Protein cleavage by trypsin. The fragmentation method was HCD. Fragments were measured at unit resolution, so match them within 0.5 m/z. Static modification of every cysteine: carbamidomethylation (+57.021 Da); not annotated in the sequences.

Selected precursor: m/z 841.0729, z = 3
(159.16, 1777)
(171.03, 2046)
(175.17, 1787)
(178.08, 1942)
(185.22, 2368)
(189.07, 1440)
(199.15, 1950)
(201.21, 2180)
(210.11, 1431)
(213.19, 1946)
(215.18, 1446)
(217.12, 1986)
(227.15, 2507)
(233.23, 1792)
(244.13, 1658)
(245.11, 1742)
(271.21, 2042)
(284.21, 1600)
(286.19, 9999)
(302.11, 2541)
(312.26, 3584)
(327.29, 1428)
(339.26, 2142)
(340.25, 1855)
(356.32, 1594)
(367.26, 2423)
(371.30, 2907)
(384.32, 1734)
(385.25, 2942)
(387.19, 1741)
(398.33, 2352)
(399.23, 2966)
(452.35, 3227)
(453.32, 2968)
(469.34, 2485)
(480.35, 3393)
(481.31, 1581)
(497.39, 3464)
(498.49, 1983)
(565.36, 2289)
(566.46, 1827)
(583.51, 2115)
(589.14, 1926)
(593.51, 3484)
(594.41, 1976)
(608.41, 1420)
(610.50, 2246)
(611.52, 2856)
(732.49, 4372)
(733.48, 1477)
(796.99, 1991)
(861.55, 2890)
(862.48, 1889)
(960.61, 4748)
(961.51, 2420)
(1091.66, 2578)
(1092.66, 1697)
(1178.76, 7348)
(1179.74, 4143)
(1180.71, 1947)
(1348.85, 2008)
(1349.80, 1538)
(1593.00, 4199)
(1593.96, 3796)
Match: IGDLVSTDQPFGLSMVESGFEHR (prob. 99%)
PTMs: none | Chemical formula: C110H169N29O37S | Matched intensity: 44% | Neutral mass: 2520.197 Da | Stretches of unproven order: I1-D3, V5-Q9, P10-F11, G12-L13, S18-E21
Peak labels: 175.17 is y1, 312.26 is y2, 732.49 is y6, 861.55 is y7, 960.61 is y8, 1091.66 is y9, 1178.76 is y10, 1348.85 is y12, 1593.00 is y14, 796.99 is y14++, 286.19 is b3, 399.23 is b4, 480.35 is b5-H2O, 371.30 is a4, 733.48 is y6 isotope, 862.48 is y7 isotope, 961.51 is y8 isotope, 1092.66 is y9 isotope, 1179.74 is y10 isotope, 1349.80 is y12 isotope, 1593.96 is y14 isotope